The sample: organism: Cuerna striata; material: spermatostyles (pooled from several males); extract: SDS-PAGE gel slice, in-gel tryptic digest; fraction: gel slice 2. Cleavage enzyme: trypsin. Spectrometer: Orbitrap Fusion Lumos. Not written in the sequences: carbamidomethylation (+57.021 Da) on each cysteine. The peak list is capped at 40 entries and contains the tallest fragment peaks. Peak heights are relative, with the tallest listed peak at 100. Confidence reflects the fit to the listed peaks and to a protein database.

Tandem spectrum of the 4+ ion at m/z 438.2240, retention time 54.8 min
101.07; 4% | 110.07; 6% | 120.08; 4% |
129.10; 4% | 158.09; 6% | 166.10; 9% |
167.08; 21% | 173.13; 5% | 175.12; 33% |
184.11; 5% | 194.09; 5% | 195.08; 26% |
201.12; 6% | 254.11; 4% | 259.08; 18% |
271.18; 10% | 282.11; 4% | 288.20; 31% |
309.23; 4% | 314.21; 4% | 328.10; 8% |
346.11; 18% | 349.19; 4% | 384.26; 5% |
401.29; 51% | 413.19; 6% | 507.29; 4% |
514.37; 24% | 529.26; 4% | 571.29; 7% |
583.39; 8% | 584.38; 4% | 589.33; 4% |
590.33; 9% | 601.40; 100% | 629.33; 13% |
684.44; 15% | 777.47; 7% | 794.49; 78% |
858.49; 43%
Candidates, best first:
1) KDAVDIVENHPDEIR	good, 90%
Monoisotopic mass: 1748.8693 Da
Mass error: -1.4 ppm
Explained intensity: 17%
Cleavages seen: 4 of 14
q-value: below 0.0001
Observed mass: 1748.867 Da
Order taken from the database: K1-D5, I6-H10, P11-E13
Fragment assignments: [(175.12, "y1"), (288.20, "y2"), (629.33, "y5"), (529.26, "b5"), (158.09, "y1-17"), (271.18, "y2-17"), (110.07, "immonium H")]